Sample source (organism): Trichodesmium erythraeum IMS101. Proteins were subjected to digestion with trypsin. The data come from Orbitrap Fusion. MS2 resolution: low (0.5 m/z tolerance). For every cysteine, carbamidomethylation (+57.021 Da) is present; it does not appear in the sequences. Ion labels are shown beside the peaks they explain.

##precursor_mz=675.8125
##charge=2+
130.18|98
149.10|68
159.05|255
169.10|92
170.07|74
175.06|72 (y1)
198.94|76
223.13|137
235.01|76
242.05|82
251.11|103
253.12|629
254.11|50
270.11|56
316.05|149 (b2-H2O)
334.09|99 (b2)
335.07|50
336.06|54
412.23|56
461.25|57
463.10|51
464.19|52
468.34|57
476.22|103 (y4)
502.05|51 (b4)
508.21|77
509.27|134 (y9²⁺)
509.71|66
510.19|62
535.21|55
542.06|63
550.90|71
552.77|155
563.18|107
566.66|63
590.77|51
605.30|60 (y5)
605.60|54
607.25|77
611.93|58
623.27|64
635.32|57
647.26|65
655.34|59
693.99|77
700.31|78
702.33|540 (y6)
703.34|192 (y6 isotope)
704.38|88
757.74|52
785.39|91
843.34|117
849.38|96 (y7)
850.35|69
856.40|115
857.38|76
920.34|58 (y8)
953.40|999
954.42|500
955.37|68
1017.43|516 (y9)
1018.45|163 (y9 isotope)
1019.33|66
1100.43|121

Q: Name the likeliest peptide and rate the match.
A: WM[Oxidation]PAM[Oxidation]PETLSR
ID confidence: 99%